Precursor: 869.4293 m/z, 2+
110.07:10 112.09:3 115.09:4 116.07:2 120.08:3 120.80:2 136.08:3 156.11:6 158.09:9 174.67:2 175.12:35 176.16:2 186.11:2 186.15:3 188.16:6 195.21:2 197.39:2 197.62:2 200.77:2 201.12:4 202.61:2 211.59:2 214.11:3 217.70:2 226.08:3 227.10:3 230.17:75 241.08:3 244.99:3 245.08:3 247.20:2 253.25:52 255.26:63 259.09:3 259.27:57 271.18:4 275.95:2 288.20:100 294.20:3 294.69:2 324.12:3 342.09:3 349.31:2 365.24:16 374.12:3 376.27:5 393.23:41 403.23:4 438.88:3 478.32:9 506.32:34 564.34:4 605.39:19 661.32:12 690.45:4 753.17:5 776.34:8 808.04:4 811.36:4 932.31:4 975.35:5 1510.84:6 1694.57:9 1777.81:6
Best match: [+229.1629]-YLVNQDDEEDLR (firm)
Modified residues: a TMT 6/10/11-plex tag on the N-terminus | Monoisotopic mass: 1736.8420 Da | Measured neutral mass: 1736.844 Da | Termini: one end was not made by the enzyme
Marked peaks:
110.07 10 n/a
112.09 3 Imm-R-NH3
115.09 4 n/a
116.07 2 n/a
120.08 3 n/a
120.80 2 n/a
136.08 3 Imm-Y
156.11 6 n/a
158.09 9 y_1-NH3
174.67 2 n/a
175.12 35 y_1
176.16 2 n/a
186.11 2 n/a
186.15 3 n/a
188.16 6 n/a
195.21 2 n/a
197.39 2 n/a
197.62 2 n/a
200.77 2 n/a
201.12 4 n/a
202.61 2 n/a
211.59 2 n/a
214.11 3 n/a
217.70 2 n/a
226.08 3 n/a
227.10 3 n/a
230.17 75 whole tag
241.08 3 int. EE-H2O
244.99 3 n/a
245.08 3 int. DE
247.20 2 n/a
253.25 52 n/a
255.26 63 n/a
259.09 3 int. EE
259.27 57 n/a
271.18 4 y_2-NH3
275.95 2 n/a
288.20 100 y_2
294.20 3 n/a
294.69 2 n/a
324.12 3 n/a
342.09 3 n/a
349.31 2 n/a
365.24 16 a_1
374.12 3 int. DEE
376.27 5 n/a
393.23 41 b_1
403.23 4 y_3
438.88 3 n/a
478.32 9 a_2
506.32 34 b_2
564.34 4 n/a
605.39 19 b_3
661.32 12 y_5
690.45 4 n/a
753.17 5 n/a
776.34 8 y_6
808.04 4 n/a
811.36 4 n/a
932.31 4 n/a
975.35 5 n/a
1510.84 6 n/a
1694.57 9 n/a
1777.81 6 n/a

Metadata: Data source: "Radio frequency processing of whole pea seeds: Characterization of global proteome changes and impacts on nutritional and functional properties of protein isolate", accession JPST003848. Organism of origin: Lathyrus oleraceus subsp. oleraceus. Sample conditions: material: seed protein isolate. Digestion of the proteins employed trypsin. Data were collected on Q Exactive.